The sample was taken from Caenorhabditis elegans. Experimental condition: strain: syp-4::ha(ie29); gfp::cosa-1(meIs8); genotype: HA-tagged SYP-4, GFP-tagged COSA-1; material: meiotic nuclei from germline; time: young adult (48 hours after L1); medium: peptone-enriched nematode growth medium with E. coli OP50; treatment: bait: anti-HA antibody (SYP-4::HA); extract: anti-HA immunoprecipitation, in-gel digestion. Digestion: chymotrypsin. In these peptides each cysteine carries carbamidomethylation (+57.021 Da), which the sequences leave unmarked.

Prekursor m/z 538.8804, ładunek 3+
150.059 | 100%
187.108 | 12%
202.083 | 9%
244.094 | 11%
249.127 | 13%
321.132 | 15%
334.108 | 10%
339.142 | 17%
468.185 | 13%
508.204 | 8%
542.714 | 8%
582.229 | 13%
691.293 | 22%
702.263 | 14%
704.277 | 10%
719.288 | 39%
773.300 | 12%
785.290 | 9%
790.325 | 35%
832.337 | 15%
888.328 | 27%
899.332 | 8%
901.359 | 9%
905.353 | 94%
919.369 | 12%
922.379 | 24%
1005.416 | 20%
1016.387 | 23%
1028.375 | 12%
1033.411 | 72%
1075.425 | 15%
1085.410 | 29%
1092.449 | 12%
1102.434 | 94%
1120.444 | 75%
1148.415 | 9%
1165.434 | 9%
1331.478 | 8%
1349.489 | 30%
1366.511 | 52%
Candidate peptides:
1. SNHENHADQSMDVM 99%
Mods: none; Monoisotopic mass: 1613.6199 Da; Matched intensity: 81%; Cleavages seen: 11 of 13; From protein: Synaptonemal complex protein 4 (syp-4, Q9N5K3); Residues: 396-409; Neutral mass: 1613.619 Da; Termini: one end was not made by the enzyme; Order not shown by the fragments: S1-N2, M11-D12
Assigned peaks:
150.059,y1
249.127,y2
202.083,b2
339.142,b3
468.185,b4
582.229,b5
719.288,b6
790.325,b7
905.353,b8
1033.411,b9
1120.444,b10
1366.511,b12
321.132,b3-18
702.263,b6-17
773.300,b7-17
888.328,b8-17
1016.387,b9-17
508.204,b9-18(2+)
1102.434,b10-18
1349.489,b12-17
691.293,a6
1005.416,a9
1092.449,a10
244.094,internal EN
334.108,internal SMD